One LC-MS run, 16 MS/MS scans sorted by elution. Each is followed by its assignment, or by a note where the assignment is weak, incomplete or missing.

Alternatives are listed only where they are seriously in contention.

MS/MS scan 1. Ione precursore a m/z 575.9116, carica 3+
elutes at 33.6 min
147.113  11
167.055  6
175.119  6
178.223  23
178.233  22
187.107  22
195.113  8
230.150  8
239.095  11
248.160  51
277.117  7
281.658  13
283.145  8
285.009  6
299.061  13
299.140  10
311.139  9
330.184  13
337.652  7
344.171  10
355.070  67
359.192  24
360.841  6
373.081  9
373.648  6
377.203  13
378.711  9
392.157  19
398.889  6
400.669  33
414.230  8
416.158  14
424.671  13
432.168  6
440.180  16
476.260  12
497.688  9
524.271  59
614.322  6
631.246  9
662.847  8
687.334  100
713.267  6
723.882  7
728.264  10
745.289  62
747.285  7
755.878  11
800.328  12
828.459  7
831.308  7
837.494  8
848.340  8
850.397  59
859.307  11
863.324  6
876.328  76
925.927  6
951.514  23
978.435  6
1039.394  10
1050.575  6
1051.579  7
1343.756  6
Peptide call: YGSHGENMYYFETK, probability 99%
Share of listed intensity explained: 52%
Peaks accounted for:
  147.113 y1
  230.150 y2-H2O
  248.160 y2
  277.117 int FE
  283.145 int YF-CO
  311.139 int YF
  344.171 y5++
  359.192 y3-H2O
  377.203 y3
  440.180 int YFE
  524.271 y4
  631.246 b6
  687.334 y5
  728.264 b7-NH3
  745.289 b7
  848.340 a8
  850.397 y6
  859.307 b8-NH3
  876.328 b8
  1039.394 b9

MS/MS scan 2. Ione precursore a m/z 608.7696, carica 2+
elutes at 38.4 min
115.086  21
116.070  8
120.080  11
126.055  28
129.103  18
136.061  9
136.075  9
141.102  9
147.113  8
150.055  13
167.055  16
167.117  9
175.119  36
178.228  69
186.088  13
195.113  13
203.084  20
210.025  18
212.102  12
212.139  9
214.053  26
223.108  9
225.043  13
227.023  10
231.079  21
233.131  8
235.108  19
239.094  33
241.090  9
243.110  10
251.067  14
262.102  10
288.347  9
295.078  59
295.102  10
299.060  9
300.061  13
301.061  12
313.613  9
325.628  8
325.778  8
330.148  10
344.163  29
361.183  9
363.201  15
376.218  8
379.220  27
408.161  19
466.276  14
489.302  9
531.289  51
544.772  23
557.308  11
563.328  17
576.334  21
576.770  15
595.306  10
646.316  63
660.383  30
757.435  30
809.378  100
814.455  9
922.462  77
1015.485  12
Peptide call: M(+15.99)M(+15.99)LYDGLADR, probability 99%
Share of listed intensity explained: 38%
Peaks accounted for:
  136.075 Y immonium
  175.119 y1
  231.079 b2-CH4SO
  295.078 b2
  344.163 b3-CH4SO
  361.183 y3
  408.161 b3
  531.289 y5
  576.770 parent-CH4SO++
  646.316 y6
  809.378 y7
  922.462 y8

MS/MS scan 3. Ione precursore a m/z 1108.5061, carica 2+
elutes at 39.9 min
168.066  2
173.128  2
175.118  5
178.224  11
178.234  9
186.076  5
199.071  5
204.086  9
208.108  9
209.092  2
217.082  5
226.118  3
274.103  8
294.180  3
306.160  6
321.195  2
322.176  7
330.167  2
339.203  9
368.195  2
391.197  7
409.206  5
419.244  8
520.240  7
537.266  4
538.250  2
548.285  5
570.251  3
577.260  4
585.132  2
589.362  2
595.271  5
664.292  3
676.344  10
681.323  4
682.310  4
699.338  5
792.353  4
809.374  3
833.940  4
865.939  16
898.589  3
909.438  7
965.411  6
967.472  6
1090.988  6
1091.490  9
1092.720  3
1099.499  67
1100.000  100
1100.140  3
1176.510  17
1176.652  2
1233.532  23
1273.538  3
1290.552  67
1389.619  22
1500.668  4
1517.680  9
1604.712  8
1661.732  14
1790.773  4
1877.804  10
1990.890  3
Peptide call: QPLSEGSQVGGPNC(+57.02)EQEIMR, probability 99%
Share of listed intensity explained: 77%
Peaks accounted for:
  175.118 y1
  199.071 int SE-H2O
  208.108 b2-H2O
  209.092 b2-NH3
  217.082 int SE
  226.118 b2
  274.103 int SEG
  306.160 y2
  321.195 b3-H2O
  322.176 b3-NH3
  330.167 int LSE
  339.203 b3
  409.206 b4-NH3
  419.244 y3
  537.266 b5-H2O
  538.250 b5-NH3
  548.285 y4
  595.271 b6-NH3
  676.344 y5
  681.323 b7-H2O
  809.374 b8-H2O
  909.438 b9-NH3
  965.411 y7
  1099.499 parent-H2O++
  1100.000 parent-NH3++
  1176.510 y9
  1233.532 y10
  1273.538 y11-NH3
  1290.552 y11
  1389.619 y12
  1517.680 y13
  1604.712 y14
  1661.732 y15
  1790.773 y16
  1877.804 y17
  1990.890 y18

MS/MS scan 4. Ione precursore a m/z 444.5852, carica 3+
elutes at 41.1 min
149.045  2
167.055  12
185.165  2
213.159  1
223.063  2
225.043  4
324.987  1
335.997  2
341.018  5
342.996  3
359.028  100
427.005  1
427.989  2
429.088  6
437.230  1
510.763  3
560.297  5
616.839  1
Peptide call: VLVFLEEGGGRR, probability 90%
Share of listed intensity explained: 9%
Peaks accounted for:
  185.165 a2
  213.159 b2
  437.230 y8++
  510.763 y9++
  560.297 y10++
  616.839 y11++

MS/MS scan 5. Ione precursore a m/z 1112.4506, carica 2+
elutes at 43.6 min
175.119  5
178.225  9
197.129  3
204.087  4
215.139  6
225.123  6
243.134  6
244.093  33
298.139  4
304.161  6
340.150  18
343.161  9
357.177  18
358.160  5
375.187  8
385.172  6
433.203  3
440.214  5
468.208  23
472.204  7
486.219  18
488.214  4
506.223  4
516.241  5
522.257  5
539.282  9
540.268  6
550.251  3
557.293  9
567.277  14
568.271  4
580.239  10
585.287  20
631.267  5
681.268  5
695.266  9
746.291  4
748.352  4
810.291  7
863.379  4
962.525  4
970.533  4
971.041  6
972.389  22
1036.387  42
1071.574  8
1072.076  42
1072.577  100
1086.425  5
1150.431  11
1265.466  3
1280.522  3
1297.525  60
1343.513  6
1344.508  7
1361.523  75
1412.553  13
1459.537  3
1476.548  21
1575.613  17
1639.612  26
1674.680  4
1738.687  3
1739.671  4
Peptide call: ELDQVYDPNNPEDDM(+15.99)EER, probability 99%
Share of listed intensity explained: 70%
Peaks accounted for:
  175.119 y1
  215.139 a2
  225.123 b2-H2O
  243.134 b2
  244.093 int DQ
  304.161 y2
  340.150 b3-H2O
  343.161 int DQV
  357.177 int LDQ
  358.160 b3
  433.203 y3
  468.208 b4-H2O
  486.219 b4
  506.223 int DQVY
  516.241 y4-CH4SO
  557.293 a5
  567.277 b5-H2O
  580.239 y4
  585.287 b5
  631.267 y5-CH4SO
  681.268 y11++
  695.266 y5
  746.291 y6-CH4SO
  748.352 b6
  810.291 y6
  863.379 b7
  972.389 y8-CH4SO
  1036.387 y8
  1086.425 y9-CH4SO
  1150.431 y9
  1297.525 y11-CH4SO
  1343.513 y11-H2O
  1344.508 y11-NH3
  1361.523 y11
  1412.553 y12-CH4SO
  1459.537 y12-NH3
  1476.548 y12
  1575.613 y13-CH4SO
  1639.612 y13
  1674.680 y14-CH4SO
  1738.687 y14

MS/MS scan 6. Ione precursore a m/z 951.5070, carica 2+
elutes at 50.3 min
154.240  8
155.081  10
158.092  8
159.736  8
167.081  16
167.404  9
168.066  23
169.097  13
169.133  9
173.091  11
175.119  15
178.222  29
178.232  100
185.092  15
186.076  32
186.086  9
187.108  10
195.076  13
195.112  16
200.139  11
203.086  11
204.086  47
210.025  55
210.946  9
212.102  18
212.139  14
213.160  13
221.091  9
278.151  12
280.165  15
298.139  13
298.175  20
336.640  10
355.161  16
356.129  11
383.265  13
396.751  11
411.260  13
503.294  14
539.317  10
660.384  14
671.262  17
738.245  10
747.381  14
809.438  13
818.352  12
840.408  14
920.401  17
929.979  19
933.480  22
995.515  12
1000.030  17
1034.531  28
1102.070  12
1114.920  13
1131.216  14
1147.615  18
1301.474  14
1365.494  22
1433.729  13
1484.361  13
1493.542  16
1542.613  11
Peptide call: VIQQNTALTSVNQNLMK, probability 90%
Share of listed intensity explained: 11%
Peaks accounted for:
  213.160 b2
  278.151 y2
  747.381 y6
  933.480 y8
  1034.531 y9
  1147.615 y10
  1433.729 y13

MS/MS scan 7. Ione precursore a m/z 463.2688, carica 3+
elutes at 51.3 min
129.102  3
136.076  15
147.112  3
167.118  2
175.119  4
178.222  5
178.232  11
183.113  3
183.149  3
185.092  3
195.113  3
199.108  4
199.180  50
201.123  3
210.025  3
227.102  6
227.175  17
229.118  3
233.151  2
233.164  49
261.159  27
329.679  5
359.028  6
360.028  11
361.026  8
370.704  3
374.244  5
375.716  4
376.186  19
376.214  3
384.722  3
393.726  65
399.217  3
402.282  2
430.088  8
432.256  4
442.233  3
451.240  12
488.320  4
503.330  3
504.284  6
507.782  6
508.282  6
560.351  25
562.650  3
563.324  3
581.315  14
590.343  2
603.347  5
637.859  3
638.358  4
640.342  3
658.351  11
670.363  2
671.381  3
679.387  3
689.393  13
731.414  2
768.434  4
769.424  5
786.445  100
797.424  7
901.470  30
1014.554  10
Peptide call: ILFLDPEGTVRK, probability 99%
Share of listed intensity explained: 77%
Peaks accounted for:
  129.102 y1-H2O
  147.112 y1
  183.113 int TV-H2O
  199.108 int PE-CO
  199.180 a2
  201.123 int TV
  227.102 int PE
  227.175 b2
  229.118 int LD
  233.164 int LF-CO
  261.159 int LF
  374.244 b3
  376.186 int FLD
  384.722 y7-H2O++
  393.726 y7++
  402.282 y3
  442.233 y8-H2O++
  451.240 y8++
  503.330 y4
  507.782 y9++
  508.282 y9++ 13C
  560.351 y5
  581.315 y10++
  637.859 y11++
  638.358 y11++ 13C
  640.342 int PEGTVR
  671.381 y6-H2O
  689.393 y6
  768.434 y7-H2O
  769.424 y7-NH3
  786.445 y7
  901.470 y8
  1014.554 y9

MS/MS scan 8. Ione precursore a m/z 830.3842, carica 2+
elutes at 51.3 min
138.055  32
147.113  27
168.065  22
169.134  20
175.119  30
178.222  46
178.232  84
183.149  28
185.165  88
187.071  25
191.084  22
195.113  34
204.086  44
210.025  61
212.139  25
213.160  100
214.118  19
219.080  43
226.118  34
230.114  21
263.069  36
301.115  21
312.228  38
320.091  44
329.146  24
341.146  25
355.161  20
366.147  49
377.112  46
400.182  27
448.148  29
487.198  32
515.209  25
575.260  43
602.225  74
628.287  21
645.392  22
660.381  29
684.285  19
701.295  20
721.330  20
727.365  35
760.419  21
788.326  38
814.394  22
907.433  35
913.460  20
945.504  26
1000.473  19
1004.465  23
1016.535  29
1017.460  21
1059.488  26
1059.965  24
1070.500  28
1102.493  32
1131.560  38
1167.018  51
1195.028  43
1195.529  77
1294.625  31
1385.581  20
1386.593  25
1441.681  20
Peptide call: M(+15.99)AFYDANADGQISIK, probability 99%
Share of listed intensity explained: 14%
Peaks accounted for:
  147.113 y1
  191.084 a2
  219.080 b2
  366.147 b3
  645.392 y6
  760.419 y7
  945.504 y9
  1016.535 y10
  1131.560 y11
  1294.625 y12

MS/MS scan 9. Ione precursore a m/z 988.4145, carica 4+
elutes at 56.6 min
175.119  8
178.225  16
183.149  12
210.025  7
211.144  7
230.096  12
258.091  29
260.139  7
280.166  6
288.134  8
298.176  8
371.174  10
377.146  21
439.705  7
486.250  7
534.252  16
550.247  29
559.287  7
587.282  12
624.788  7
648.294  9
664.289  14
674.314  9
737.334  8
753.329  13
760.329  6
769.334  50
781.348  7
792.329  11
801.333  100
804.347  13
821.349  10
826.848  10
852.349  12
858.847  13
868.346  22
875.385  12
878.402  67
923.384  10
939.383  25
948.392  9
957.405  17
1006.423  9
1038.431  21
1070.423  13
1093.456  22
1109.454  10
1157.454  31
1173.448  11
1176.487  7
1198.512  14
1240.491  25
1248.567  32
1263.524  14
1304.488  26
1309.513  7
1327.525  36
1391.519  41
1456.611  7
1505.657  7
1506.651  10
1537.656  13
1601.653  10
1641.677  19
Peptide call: TWEC(+57.02)EVPSC(+57.02)PREEQVDQEGEPC(+57.02)PLC(+57.02)PGTC(+57.02)TTGGK, probability 60%
Peaks accounted for:
  260.139 a2
  288.134 b2
  439.705 y9++
  624.788 y12++
  753.329 y14++
  781.348 y8
  878.402 y9
  1038.431 y10
  1248.567 y12
  1505.657 y14
  1506.651 y14 13C

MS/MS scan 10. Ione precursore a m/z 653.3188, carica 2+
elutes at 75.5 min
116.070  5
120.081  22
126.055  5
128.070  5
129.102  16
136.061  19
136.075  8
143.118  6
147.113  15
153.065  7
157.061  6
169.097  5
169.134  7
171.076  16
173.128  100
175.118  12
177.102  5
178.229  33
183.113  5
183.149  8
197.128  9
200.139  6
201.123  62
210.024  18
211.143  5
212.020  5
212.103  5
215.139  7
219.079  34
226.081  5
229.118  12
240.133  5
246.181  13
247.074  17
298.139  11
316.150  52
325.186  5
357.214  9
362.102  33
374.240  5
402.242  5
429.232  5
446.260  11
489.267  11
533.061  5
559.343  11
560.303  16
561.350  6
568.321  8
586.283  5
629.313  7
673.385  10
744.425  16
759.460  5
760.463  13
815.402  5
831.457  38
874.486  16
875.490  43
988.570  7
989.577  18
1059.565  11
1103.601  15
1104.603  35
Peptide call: DMDLSALADQVK, probability 99%
Share of listed intensity explained: 26%
Peaks accounted for:
  129.102 y1-H2O
  147.113 y1
  219.079 a2
  246.181 y2
  247.074 b2
  357.214 y3-NH3
  362.102 b3
  374.240 y3
  489.267 y4
  560.303 y5
  673.385 y6
  744.425 y7
  831.457 y8
  1059.565 y10
Probably co-isolated: SLDLDSIIAEVK/2 at m/z 651.86, with b2 201.123, b3 316.150, b4 429.232, y4 446.260, y5 559.343, y7 759.460, y8 874.486

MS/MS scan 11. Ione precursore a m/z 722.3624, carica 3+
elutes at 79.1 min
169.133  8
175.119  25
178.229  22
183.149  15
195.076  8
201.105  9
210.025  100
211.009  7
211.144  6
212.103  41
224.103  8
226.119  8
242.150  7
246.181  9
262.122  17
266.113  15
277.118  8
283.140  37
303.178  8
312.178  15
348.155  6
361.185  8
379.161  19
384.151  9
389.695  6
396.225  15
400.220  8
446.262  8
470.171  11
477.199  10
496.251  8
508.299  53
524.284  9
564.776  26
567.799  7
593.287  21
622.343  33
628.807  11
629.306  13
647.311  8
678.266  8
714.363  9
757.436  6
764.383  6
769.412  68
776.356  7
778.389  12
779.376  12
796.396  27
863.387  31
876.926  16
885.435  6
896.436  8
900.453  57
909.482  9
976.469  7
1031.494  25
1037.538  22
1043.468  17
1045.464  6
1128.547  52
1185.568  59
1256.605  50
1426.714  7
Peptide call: NPAIQNTGIAGPMMFNPVHR, probability 95%
Share of listed intensity explained: 66%
Peaks accounted for:
  175.119 y1
  195.076 b2-NH3
  212.103 b2
  226.119 int AGP
  242.150 int IQ
  262.122 int FN
  266.113 b3-NH3
  283.140 b3
  312.178 y2
  396.225 b4
  508.299 y4
  524.284 b5
  564.776 y9++
  593.287 y10++
  622.343 y5
  628.807 y11++
  629.306 y11++ 13C
  764.383 y14++
  769.412 y6
  778.389 b8-H2O
  779.376 b8-NH3
  796.396 b8
  876.926 y16-NH3++
  885.435 y16++
  900.453 y7
  909.482 b9
  1031.494 y8
  1037.538 b11
  1128.547 y9
  1185.568 y10
  1256.605 y11
  1426.714 y13

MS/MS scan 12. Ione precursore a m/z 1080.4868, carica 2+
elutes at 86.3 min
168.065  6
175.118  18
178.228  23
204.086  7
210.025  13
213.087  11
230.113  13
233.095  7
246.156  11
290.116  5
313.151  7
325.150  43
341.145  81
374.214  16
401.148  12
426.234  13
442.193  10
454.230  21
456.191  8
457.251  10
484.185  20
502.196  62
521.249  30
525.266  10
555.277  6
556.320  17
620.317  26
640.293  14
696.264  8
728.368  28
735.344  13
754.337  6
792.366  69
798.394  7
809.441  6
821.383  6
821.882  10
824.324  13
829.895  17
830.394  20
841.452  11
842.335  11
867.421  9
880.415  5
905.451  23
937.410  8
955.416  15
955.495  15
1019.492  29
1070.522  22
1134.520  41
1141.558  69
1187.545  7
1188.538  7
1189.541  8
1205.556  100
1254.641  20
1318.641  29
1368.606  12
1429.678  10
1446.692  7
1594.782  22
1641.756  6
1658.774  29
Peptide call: (-17.03)-QTGMTPDQIADNLGDVM(+15.99)QAR, probability 99%
Share of listed intensity explained: 86%
Peaks accounted for:
  175.118 y1
  213.087 b2
  233.095 int MT
  246.156 y2
  290.116 int TGM
  341.145 int PDQ
  374.214 y3
  401.148 b4
  442.193 int TPDQ
  454.230 int PDQI
  457.251 y4-CH4SO
  484.185 b5-H2O
  502.196 b5
  521.249 y4
  525.266 int PDQIA
  556.320 y5-CH4SO
  620.317 y5
  640.293 int PDQIAD
  696.264 b7-H2O
  728.368 y7-CH4SO
  735.344 y6
  792.366 y7
  821.383 y15-NH3++
  821.882 y15-NH3++ 13C
  824.324 b8-H2O
  829.895 y15++
  830.394 y15++ 13C
  841.452 y8-CH4SO
  842.335 b8
  880.415 y16++
  905.451 y8
  937.410 b9-H2O
  955.416 b9
  955.495 y9-CH4SO
  1019.492 y9
  1070.522 y10-CH4SO
  1134.520 y10
  1141.558 y11-CH4SO
  1187.545 y11-H2O
  1188.538 y11-NH3
  1189.541 y11-NH3 13C
  1205.556 y11
  1254.641 y12-CH4SO
  1318.641 y12
  1368.606 b13
  1429.678 y13-NH3
  1446.692 y13
  1594.782 y15-CH4SO
  1641.756 y15-NH3
  1658.774 y15

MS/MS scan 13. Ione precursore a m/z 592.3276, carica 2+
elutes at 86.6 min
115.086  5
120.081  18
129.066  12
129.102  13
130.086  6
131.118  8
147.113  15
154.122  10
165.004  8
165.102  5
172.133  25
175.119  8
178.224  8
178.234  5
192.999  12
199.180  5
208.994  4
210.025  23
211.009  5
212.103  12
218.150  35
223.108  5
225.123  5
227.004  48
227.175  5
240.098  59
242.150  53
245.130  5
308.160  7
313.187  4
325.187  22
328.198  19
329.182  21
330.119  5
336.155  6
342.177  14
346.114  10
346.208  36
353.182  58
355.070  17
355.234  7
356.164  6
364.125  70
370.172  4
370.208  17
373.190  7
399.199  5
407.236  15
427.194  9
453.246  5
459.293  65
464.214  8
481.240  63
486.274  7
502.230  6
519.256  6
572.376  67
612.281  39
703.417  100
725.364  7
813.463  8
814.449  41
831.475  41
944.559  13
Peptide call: (-17.03)-QQLQMLLQAK, probability 99%
Share of listed intensity explained: 69%
Peaks accounted for:
  129.102 y1-H2O
  130.086 y1-NH3
  147.113 y1
  199.180 int LL-CO
  212.103 a2
  218.150 y2
  227.175 int LL
  240.098 b2
  242.150 int QL
  245.130 int ML
  313.187 int LQA
  325.187 a3
  328.198 y3-H2O
  329.182 y3-NH3
  336.155 b3-NH3
  346.208 y3
  353.182 b3
  355.234 int LLQ
  370.208 int QLQ
  373.190 int LQM
  453.246 a4
  459.293 y4
  464.214 b4-NH3
  481.240 b4
  486.274 int LQML
  572.376 y5
  612.281 b5
  703.417 y6
  725.364 b6
  814.449 y7-NH3
  831.475 y7
  944.559 y8

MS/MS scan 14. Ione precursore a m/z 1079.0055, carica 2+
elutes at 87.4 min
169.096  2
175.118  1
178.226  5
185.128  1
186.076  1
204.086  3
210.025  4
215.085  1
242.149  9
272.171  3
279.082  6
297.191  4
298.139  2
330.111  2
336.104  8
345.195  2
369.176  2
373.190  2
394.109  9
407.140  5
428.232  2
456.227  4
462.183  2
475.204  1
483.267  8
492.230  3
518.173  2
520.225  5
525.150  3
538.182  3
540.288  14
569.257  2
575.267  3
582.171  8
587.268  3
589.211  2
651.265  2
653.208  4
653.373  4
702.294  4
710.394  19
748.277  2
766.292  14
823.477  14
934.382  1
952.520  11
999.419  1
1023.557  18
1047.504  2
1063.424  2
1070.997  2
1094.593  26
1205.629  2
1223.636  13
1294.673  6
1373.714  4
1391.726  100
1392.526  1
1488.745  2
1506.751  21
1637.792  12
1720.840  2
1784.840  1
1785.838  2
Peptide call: LAGMM(+15.99)MDPAEAAELGLGPGGPR, probability 98%
Share of listed intensity explained: 88%
Peaks accounted for:
  169.096 int PA
  175.118 y1
  185.128 b2
  242.149 b3
  272.171 y2
  279.082 int MM(+15.99)
  298.139 int PAE
  336.104 int GMM(+15.99)
  345.195 a4
  369.176 int PAEA
  373.190 b4
  394.109 int M(+15.99)MD
  407.140 int AGMM(+15.99)
  456.227 b5-CH4SO
  483.267 y5
  492.230 a5
  520.225 b5
  525.150 int MM(+15.99)MD
  540.288 y6
  569.257 int PAEAAE
  587.268 b6-CH4SO
  651.265 b6
  653.373 y7
  702.294 b7-CH4SO
  710.394 y8
  748.277 b7-H2O
  766.292 b7
  823.477 y9
  934.382 b9
  952.520 y10
  999.419 b10-CH4SO
  1023.557 y11
  1063.424 b10
  1094.593 y12
  1205.629 y13-H2O
  1223.636 y13
  1294.673 y14
  1373.714 y15-H2O
  1391.726 y15
  1488.745 y16-H2O
  1506.751 y16
  1637.792 y17
  1720.840 y18-CH4SO
  1784.840 y18
  1785.838 y18 13C

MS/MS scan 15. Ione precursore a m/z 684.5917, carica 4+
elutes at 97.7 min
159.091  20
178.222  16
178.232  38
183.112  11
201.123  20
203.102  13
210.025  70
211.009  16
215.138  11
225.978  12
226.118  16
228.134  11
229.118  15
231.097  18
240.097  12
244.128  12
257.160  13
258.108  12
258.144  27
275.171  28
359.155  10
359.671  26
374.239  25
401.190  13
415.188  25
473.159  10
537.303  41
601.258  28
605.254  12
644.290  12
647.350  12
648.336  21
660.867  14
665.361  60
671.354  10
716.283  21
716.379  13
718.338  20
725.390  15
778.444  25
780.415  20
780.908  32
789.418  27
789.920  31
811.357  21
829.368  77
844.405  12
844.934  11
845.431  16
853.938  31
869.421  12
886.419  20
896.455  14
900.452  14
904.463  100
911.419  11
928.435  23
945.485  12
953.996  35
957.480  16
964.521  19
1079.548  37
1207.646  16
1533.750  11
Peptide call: IDKDGDGQVTEQELKDWIQYVQK, probability 99%
Share of listed intensity explained: 70%
Peaks accounted for:
  159.091 W immonium
  201.123 a2
  203.102 int TE-CO
  228.134 int QV
  229.118 b2
  231.097 int TE
  240.097 int EQ-H2O
  244.128 int DK
  257.160 y2-H2O
  258.108 int EQ
  258.144 y2-NH3
  275.171 y2
  359.155 int DKD
  374.239 y3
  415.188 b8++
  537.303 y4
  644.290 b6
  648.336 y5-NH3
  660.867 y10++
  665.361 y5
  716.379 y11-H2O++
  725.390 y11++
  778.444 y6
  780.415 y12-H2O++
  780.908 y12-NH3++
  789.418 y12++
  789.920 y12++ 13C
  811.357 b8-H2O
  829.368 b8
  844.934 y13-H2O++
  845.431 y13-NH3++
  853.938 y13++
  886.419 b16++
  904.463 y14++
  928.435 b9
  945.485 y15-NH3++
  953.996 y15++
  964.521 y7
  1079.548 y8
  1207.646 y9

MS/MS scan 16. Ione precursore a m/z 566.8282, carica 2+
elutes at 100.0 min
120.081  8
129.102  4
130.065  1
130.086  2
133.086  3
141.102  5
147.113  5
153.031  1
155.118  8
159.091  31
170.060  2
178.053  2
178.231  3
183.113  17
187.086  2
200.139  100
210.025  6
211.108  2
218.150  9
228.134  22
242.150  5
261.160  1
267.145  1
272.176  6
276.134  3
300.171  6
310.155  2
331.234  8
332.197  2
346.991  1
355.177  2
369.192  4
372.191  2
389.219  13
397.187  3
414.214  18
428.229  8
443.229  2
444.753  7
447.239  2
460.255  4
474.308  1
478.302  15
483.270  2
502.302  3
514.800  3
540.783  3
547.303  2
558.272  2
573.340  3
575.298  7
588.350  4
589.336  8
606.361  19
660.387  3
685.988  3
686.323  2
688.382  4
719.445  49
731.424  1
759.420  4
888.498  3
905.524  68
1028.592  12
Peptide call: NLWLQFLAK, probability 99%
Share of listed intensity explained: 79%
Peaks accounted for:
  120.081 F immonium
  129.102 y1-H2O
  130.086 y1-NH3
  147.113 y1
  159.091 W immonium
  200.139 a2
  211.108 b2-NH3
  218.150 y2
  228.134 b2
  242.150 int LQ
  261.160 int FL
  272.176 int LW-CO
  276.134 int QF
  300.171 int LW
  331.234 y3
  332.197 int FLA
  389.219 int LQF
  397.187 b3-NH3
  414.214 b3
  428.229 int WLQ
  444.753 y7-NH3++
  460.255 int QFLA
  478.302 y4
  502.302 int LQFL
  575.298 int WLQF
  589.336 y5-NH3
  606.361 y5
  719.445 y6
  888.498 y7-NH3
  905.524 y7

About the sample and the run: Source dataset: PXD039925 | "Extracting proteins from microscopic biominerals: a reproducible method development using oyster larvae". Sample origin: Magallana hongkongensis. Method development for extracting proteins from microscopic biominerals, using the larval shells of the Hong Kong oyster. Shell proteins were extracted and analysed by bottom-up proteomics to establish a reproducible workflow. Experimental condition: material: larval shell; time: larva. Digest: trypsin. Precursors were fragmented using HCD; instrument: Orbitrap Fusion Lumos.